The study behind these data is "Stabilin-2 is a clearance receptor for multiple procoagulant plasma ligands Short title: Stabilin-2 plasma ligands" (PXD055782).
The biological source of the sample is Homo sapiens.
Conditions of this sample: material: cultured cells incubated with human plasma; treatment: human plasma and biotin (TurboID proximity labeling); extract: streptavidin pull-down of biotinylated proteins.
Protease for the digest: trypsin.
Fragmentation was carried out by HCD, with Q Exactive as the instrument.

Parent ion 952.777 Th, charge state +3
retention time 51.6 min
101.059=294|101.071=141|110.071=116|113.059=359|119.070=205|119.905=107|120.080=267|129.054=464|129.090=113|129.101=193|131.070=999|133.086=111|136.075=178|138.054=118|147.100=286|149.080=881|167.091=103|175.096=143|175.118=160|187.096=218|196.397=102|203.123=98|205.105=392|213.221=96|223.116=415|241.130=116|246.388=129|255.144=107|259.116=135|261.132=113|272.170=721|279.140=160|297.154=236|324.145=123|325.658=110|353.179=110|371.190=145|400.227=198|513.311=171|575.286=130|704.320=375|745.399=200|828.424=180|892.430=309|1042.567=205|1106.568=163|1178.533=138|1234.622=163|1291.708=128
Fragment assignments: 101.07 -> Imm-Q, 120.08 -> Imm-F, 175.12 -> y1, 255.14 -> y2-NH3, 272.17 -> y2, 279.14 -> b5-H2O^2, 400.23 -> y3, 513.31 -> y4, 575.29 -> b5, 704.32 -> b6, 745.40 -> y6, 892.43 -> y7, 1042.57 -> y9-CH4SO, 1106.57 -> y9, 1178.53 -> b10, 1234.62 -> y10
Proposed sequence: AM[+15.9949]DKLEPTFESNNEQTIM[+15.9949]TMLQPR
Assignment confidence: 90%
Could also be: none close
Monoisotopic mass: 2855.3140 Da
Share of listed intensity explained: 32%
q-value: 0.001
From protein: Stabilin-2 (STAB2, Q8WWQ8)
Protein positions: 504-527
Observed mass: 2855.309 Da
Residues the ladder does not order: A1-L5, P7-E10, S11-E14, T16-I17, T19-M20